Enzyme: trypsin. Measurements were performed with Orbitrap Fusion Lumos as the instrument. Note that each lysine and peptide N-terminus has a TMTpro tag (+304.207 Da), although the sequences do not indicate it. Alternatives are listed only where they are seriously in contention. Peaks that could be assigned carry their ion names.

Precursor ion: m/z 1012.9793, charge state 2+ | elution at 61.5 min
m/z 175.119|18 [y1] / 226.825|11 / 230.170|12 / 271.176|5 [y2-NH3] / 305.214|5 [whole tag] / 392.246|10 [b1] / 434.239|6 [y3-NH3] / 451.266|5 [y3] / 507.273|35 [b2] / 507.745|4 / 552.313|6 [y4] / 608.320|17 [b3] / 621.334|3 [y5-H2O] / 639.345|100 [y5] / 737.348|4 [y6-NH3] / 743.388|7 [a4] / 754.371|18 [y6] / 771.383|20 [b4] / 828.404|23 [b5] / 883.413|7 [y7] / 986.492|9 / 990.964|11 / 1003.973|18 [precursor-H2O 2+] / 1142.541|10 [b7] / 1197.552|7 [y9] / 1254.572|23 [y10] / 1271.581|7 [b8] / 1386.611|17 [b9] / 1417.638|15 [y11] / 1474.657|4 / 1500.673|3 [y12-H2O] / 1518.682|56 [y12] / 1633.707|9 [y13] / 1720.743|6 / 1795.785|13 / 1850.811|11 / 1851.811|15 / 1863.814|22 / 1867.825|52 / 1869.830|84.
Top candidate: SDTYGWQEDSTYIR 99%
Modifications: only the fixed ones; Chemical formula: C83[13C]7H130N20[15N]2O31; Calculated mass: 2023.9448 Da; Error: -0.4 ppm; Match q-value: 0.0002; Precursor neutral mass: 2023.944 Da; Order not fixed by the main ion series: W6-Q7, Y12-I13